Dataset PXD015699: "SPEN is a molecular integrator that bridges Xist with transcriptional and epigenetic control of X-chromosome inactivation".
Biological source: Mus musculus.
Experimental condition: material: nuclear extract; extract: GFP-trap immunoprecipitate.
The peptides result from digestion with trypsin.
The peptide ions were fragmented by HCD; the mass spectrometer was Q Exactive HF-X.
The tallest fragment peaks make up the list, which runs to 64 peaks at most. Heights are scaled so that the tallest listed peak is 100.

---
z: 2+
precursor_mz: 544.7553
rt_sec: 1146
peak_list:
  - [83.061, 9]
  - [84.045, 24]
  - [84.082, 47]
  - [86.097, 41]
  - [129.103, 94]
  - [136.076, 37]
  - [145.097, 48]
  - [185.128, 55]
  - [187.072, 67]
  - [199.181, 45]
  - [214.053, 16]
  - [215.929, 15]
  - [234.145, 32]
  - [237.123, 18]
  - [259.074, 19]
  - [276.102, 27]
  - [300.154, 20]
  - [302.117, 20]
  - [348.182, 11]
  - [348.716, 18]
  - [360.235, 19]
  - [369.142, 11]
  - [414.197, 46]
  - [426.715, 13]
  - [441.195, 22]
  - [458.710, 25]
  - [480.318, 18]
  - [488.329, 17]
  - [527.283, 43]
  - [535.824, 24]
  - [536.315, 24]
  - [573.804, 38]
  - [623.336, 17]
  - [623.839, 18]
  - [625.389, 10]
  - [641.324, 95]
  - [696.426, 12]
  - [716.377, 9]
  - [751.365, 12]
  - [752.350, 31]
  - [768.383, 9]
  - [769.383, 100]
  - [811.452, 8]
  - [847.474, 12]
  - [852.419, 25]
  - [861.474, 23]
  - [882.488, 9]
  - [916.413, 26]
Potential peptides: {"ATM[Oxidation]QNLNDR[Label:13C(6)15N(4)]": "99%"}
PTMs: oxidation on M3 and a heavy SILAC label on R9
Share of listed intensity explained: 47%
Backbone bonds with an ion: 7 of 8
Neutral mass: 1087.496 Da
Residues whose order the peaks leave open: A1-T2
Fragment matches:
y1: 185.128
y2: 300.154
y3: 414.197
y4: 527.283
y5: 641.324
y6: 769.383
y7: 916.413
y7++: 458.710
y6-H2O: 751.365
y6-NH3: 752.350
y7-CH4SO: 852.419
y7-CH4SO++: 426.715
b3-H2O: 302.117
a2: 145.097
int M[Oxidation]Q: 276.102
Q-NH3 immonium: 84.045
L/I immonium: 86.097